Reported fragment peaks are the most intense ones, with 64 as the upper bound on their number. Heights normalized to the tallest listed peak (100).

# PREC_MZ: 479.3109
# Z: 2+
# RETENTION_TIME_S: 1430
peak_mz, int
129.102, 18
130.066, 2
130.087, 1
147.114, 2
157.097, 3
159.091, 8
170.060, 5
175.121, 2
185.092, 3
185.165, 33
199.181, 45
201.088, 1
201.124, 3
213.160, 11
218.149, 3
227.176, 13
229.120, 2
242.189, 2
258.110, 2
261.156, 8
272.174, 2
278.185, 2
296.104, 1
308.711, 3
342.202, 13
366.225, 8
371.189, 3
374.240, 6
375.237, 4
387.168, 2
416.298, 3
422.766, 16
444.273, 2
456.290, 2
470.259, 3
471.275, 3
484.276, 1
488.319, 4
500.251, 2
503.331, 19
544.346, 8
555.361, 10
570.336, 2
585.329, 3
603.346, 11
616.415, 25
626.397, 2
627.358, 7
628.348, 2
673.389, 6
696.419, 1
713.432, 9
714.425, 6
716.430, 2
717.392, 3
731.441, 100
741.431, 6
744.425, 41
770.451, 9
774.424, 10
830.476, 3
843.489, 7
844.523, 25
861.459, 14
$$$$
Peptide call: LLDLSLRK
Probability: 0.99
Other candidates: none
PTMs: none; Formula: C43H80N12O12; Matched intensity: 53%; Backbone bonds with an ion: 6 of 7; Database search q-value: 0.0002; Protein: Tetratricopeptide TPR_2 repeat protein (Amuc_1240, B2URI0); Residues whose order the peaks leave open: L6-R7
Peak labels: 147.114 (y1 +K), 416.298 (y3 +LR), 503.331 (y4 +S), 616.415 (y5 +L), 308.711 (y5 2+), 731.441 (y6 +D), 366.225 (y6 2+), 844.523 (y7 +L), 422.766 (y7 2+), 227.176 (b2 +LL), 342.202 (b3 +D), 129.102 (y1-H2O), 130.087 (y1-NH3), 713.432 (y6-H2O), 199.181 (a2), 201.124 (internal LS), 229.120 (internal LD)

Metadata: organism=Akkermansia muciniphila ATCC BAA-835. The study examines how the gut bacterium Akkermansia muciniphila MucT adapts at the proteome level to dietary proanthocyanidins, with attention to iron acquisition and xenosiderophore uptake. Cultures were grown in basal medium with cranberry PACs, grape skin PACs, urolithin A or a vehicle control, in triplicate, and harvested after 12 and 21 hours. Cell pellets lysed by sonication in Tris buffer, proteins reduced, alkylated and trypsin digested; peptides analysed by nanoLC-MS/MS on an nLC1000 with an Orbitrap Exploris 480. The sample: strain: MucT (ATCC BAA-835); material: cells; medium: basal medium; treatment: vehicle control; time: 12 h. Protease: trypsin. MS/MS on Orbitrap Exploris 480, fragmentation by HCD.